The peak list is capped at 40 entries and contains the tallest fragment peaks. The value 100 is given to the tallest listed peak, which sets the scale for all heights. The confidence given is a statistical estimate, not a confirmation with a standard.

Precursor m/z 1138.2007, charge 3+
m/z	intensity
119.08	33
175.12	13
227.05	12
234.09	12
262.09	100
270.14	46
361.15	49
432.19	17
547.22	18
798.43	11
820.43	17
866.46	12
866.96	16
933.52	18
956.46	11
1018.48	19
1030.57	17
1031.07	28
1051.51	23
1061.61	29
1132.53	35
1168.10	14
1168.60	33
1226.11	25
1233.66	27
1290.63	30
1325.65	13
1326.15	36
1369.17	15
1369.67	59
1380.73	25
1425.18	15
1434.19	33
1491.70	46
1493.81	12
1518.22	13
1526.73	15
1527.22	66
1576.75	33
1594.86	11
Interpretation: TC(cam)VADESAEN(deam)C(cam)DKSLHTLFGDKLC(cam)TVATLR
Est. probability: 0.95
Modified residues: carbamidomethylation on C2, deamidation on N10, carbamidomethylation on C11 and carbamidomethylation on C24; Calculated monoisotopic mass: 3411.5745 Da; Precursor error: +1.7 ppm; Matched intensity: 58%; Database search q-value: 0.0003; Organism: Homo sapiens; Order not shown by the fragments: T1-C2, A8-N10, C11-D12, K13-L15, G20-D21, C24-L29
Peak assignments:
- 262.09: b(2)
- 361.15: b(3)
- 1326.15: y(23)++ M+1
- 1132.53: p-NH3+++
- 1168.60: y(20)++ M+1
- 1061.61: y(9)
- 1031.07: y(18)++ M+1
- 1233.66: y(11)
- 1380.73: y(12)
- 547.22: b(5)
- 933.52: y(8)
- 1030.57: y(18)++
- 432.19: b(4)
- 820.43: y(7)
- 866.96: y(15)++ M+1
- 1526.73: y(27)++
- 1369.17: y(24)++
- 1425.18: y(25)-NH3++
- 1168.10: y(20)++
- 1325.65: y(23)++
- 1518.22: y(27)-NH3++
- 175.12: y(1)
- 1493.81: y(13)
- 234.09: a(2)
- 866.46: y(15)++
- 1594.86: y(14)

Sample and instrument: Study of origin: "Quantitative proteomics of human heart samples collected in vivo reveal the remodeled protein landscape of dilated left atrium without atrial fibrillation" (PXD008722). In terms of species, the sample is from Homo sapiens. For digestion, trypsin was used. Fragment spectra were generated by HCD and measured on Q Exactive.